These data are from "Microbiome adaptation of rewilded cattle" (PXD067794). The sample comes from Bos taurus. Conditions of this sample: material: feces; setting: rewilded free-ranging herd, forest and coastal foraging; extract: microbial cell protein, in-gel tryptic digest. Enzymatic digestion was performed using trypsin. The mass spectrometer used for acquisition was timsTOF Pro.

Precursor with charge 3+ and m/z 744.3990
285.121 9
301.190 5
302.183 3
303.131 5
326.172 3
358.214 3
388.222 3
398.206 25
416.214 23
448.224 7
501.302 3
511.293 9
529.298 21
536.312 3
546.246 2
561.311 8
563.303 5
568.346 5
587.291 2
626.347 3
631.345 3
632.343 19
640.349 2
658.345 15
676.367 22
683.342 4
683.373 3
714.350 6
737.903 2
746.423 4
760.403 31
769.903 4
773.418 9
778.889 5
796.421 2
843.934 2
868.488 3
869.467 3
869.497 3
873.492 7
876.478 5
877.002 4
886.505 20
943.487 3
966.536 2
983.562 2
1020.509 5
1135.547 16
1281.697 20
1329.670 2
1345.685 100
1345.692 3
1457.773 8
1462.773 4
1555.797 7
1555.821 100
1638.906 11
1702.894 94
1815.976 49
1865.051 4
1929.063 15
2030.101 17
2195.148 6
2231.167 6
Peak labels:
m/z 301.190: y3+
m/z 448.224: y4+
m/z 561.311: y5+
m/z 632.343: y6+
m/z 760.403: y7+
m/z 873.492: y8+
m/z 1020.509: y9+
m/z 1135.547: y10+
m/z 1345.685: y12+
m/z 1555.821: y14+
m/z 1702.894: y15+
m/z 1815.976: y16+
m/z 1929.063: y17+
m/z 2030.101: y18+
m/z 303.131: b3+
m/z 416.214: b4+
m/z 529.298: b5+
m/z 676.367: b6+
m/z 773.418: b7+
m/z 886.505: b8+
m/z 983.562: b9+
m/z 568.346: y6-CH4SO+
m/z 769.903: y14-NH3++
m/z 1865.051: y17-CH4SO+
m/z 285.121: b3-H2O+
m/z 398.206: b4-H2O+
m/z 511.293: b5-H2O+
m/z 868.488: b8-H2O+
m/z 869.467: b8-NH3+
m/z 966.536: b9-NH3+
m/z 388.222: a4+
m/z 501.302: a5+
m/z 326.172: internal-PID
m/z 358.214: internal-IFP
m/z 536.312: internal-PLPID
m/z 683.342: internal-PLPIDM[Oxidation]
m/z 714.350: internal-PIDM[Oxidation]LQ
m/z 869.497: b8-H2O+ 13C
Shortlist: {"NSTIIFPLPIDM[Oxidation]LQAIM[Oxidation]GPK": "secure, 99%"}
PTMs: oxidation on M12 and oxidation on M17
Elemental formula: C101H167N23O29S2
Theoretical neutral mass: 2230.1741 Da
Bonds covered: 16 of 19
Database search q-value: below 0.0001
Species: Bos taurus
Observed mass: 2230.175 Da
Stretches of unproven order: N1-S2, G18-K20